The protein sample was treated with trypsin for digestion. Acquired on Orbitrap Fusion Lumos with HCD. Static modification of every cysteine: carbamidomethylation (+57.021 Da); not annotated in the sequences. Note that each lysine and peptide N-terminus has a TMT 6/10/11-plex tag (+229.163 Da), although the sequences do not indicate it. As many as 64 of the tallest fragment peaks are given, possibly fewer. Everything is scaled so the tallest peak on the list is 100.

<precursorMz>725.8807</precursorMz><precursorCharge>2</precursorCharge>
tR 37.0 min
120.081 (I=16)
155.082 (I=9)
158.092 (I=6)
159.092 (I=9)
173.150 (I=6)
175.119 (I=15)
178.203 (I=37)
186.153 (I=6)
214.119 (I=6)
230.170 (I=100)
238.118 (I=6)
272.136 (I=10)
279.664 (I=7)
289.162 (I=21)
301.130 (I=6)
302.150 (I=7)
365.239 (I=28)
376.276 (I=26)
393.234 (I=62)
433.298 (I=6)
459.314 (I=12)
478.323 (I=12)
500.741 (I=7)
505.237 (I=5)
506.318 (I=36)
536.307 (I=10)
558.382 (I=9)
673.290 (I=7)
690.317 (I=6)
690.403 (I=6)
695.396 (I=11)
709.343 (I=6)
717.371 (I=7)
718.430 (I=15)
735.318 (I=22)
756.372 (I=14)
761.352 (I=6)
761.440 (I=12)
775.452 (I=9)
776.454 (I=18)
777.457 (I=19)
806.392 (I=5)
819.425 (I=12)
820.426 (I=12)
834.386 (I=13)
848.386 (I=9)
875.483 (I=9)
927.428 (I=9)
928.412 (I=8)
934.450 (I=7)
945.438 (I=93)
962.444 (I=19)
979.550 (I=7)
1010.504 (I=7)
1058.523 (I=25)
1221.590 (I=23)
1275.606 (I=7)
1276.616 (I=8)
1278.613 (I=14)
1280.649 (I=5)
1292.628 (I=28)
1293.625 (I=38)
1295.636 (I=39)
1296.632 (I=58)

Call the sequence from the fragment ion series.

The precursor sits at m/z 725.8807 with charge 2+, so the neutral mass is 1449.747 Da.

Reading from the C-terminal end, the y series starts at water plus a proton (19.018):
y1 175.119: +156.101 = R
y2 289.162: +114.043 = N
y4 505.237: +216.075 = tentatively D + T, or E + S, order unknown
y6 690.317: +185.080 = tentatively A + N, or G + Q, order unknown
y7 761.352: +71.035 = A
y8 848.386: +87.034 = S
y9 945.438: +97.052 = P
y10 1058.523: +113.085 = L/I
MH+ minus the last y ion: 392.23 = Y with the terminal +229.16

With a proton (1.007) as the starting point, the b ladder from the N-terminus reads:
b1 393.234: +392.227 = Y with the terminal +229.16
b2 506.318: +113.084 = L/I
b4 690.403: +184.085 = tentatively P + S, order unknown
b5 761.440: +71.037 = A
b6 875.483: +114.043 = N

Across the two ladders, b 875.483 to the complement of y 505.237: 71.04 = A

Together the steps give YLPSANA<gap 216.075>NR, with each open stretch written as its mass. Mass does not tell L from I, so L stands for either.

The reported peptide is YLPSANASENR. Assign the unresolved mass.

The gap of 216.075 is SE, calculated 216.075.
Its calculated mass is 1449.741 Da, and the precursor gives 1449.747.

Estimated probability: 0.99
Peak assignments:
  158.092 y1-NH3
  175.119 y1
  230.170 intact tag
  272.136 y2-NH3
  289.162 y2
  365.239 a1
  393.234 b1
  478.323 a2
  505.237 y4
  506.318 b2
  673.290 y6-NH3
  690.317 y6
  690.403 b4
  717.371 prec-NH3^2+
  761.352 y7
  761.440 b5
  848.386 y8
  875.483 b6
  927.428 y9-H2O
  928.412 y9-NH3
  945.438 y9
  1058.523 y10